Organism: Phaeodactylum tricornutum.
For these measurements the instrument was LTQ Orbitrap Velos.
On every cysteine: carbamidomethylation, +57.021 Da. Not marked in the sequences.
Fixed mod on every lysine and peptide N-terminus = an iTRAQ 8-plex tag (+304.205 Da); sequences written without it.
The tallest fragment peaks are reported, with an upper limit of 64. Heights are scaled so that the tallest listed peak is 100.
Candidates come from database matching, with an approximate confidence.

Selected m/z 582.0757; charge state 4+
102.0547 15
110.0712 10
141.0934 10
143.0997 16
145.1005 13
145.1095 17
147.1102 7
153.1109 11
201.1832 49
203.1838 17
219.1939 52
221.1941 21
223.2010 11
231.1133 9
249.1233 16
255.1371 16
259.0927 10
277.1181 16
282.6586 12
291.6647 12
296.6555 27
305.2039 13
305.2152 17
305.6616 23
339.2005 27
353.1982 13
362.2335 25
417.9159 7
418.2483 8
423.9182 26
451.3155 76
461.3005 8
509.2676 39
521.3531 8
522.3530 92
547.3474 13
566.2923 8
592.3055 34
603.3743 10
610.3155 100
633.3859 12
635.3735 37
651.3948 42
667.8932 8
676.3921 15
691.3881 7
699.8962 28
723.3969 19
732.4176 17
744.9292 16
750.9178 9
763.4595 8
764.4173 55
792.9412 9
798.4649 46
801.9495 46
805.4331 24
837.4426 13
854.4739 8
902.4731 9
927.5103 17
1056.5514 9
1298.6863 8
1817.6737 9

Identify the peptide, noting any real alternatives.
GM(+15.99)TLNKEEFEAK
Probability correct: 0.99
Alternatives: nothing close

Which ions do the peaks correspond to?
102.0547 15 Imm-E
110.0712 10 unknown
141.0934 10 unknown
143.0997 16 unknown
145.1005 13 unknown
145.1095 17 unknown
147.1102 7 unknown
153.1109 11 unknown
201.1832 49 unknown
203.1838 17 unknown
219.1939 52 unknown
221.1941 21 unknown
223.2010 11 unknown
231.1133 9 unknown
249.1233 16 internal EF-28
255.1371 16 unknown
259.0927 10 internal EE
277.1181 16 internal EF
282.6586 12 unknown
291.6647 12 unknown
296.6555 27 unknown
305.2039 13 unknown
305.2152 17 tag ion
305.6616 23 unknown
339.2005 27 unknown
353.1982 13 unknown
362.2335 25 b1
417.9159 7 unknown
418.2483 8 unknown
423.9182 26 unknown
451.3155 76 y1
461.3005 8 unknown
509.2676 39 b2
521.3531 8 unknown
522.3530 92 y2
547.3474 13 internal NK
566.2923 8 unknown
592.3055 34 b3-18
603.3743 10 unknown
610.3155 100 b3
633.3859 12 y3-18
635.3735 37 b6^2+
651.3948 42 y3
667.8932 8 unknown
676.3921 15 internal NKE
691.3881 7 b7-17^2+
699.8962 28 b7^2+
723.3969 19 b4
732.4176 17 unknown
744.9292 16 y7^2+
750.9178 9 unknown
763.4595 8 unknown
764.4173 55 b8^2+
792.9412 9 y8-18^2+
798.4649 46 y4
801.9495 46 y8^2+
805.4331 24 internal NKEE
837.4426 13 b5
854.4739 8 unknown
902.4731 9 b10^2+
927.5103 17 y5
1056.5514 9 y6
1298.6863 8 unknown
1817.6737 9 unknown

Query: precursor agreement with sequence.
The computed m/z is 582.0776; the error is therefore -3.3 ppm.